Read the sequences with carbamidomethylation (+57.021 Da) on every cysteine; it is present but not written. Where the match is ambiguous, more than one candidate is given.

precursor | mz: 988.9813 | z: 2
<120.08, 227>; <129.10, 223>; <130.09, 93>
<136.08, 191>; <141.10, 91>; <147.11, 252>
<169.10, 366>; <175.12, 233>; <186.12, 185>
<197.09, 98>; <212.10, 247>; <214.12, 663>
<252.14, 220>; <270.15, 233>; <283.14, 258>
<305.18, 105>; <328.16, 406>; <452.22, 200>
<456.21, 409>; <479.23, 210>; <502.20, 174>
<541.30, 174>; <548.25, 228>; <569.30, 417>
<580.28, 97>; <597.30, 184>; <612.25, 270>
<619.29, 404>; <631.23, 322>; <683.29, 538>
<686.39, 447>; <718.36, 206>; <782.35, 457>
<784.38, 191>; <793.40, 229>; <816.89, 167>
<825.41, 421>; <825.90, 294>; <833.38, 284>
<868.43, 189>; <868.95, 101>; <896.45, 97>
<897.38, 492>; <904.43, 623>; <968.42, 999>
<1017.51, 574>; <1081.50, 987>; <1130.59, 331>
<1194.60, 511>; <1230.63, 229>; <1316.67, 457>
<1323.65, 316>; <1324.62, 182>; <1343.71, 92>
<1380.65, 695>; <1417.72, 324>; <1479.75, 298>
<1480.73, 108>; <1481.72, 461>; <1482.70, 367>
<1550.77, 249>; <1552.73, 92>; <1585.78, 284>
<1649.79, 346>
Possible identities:
* VNNPATGEIIADVACM[Oxidation]GTK: 0.99
Modifications: oxidation on M16
Calculated mass: 1975.9343 Da
Mass error: +6.9 ppm
Explained intensity: 75%
Bonds covered: 16 of 18
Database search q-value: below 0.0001
Neutral mass: 1975.948 Da
Order taken from the database: V1-N2, G17-T18
Peak labels:
y1+: 147.11
y3+: 305.18
y4+: 452.22
y5+: 612.25
y6+: 683.29
y7+: 782.35
y8+: 897.38
y9+: 968.42
y10+: 1081.50
y11+: 1194.60
y12+: 1323.65
y13+: 1380.65
y14+: 1481.72
y15+: 1552.73
y16+: 1649.79
y16++: 825.41
b2+: 214.12
b3+: 328.16
b6+: 597.30
b9+: 896.45
y1-H2O+: 129.10
y1-NH3+: 130.09
y6-CH4SO+: 619.29
y7-CH4SO+: 718.36
y8-CH4SO+: 833.38
y9-CH4SO+: 904.43
y10-CH4SO+: 1017.51
y11-CH4SO+: 1130.59
y13-CH4SO+: 1316.67
y16-CH4SO++: 793.40
y16-NH3++: 816.89
b2-NH3+: 197.09
b5-NH3+: 479.23
b6-NH3+: 580.28
a2+: 186.12
internal PA-CO: 141.10
internal PA: 169.10
internal NP: 212.10
internal PAT-H2O: 252.14
internal PAT: 270.15
internal NPA: 283.14
internal PATGE: 456.21
internal PATGEI: 569.30

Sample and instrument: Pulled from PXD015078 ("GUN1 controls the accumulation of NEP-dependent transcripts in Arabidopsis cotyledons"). The sample derives from Arabidopsis thaliana. Conditions of this sample: strain: Col-0; genotype: wild type; material: seedlings (cotyledons); treatment: lincomycin; time: 6 days after sowing; extract: soluble protein fraction. The proteins underwent trypsin digestion. Instrument for these spectra: Q Exactive.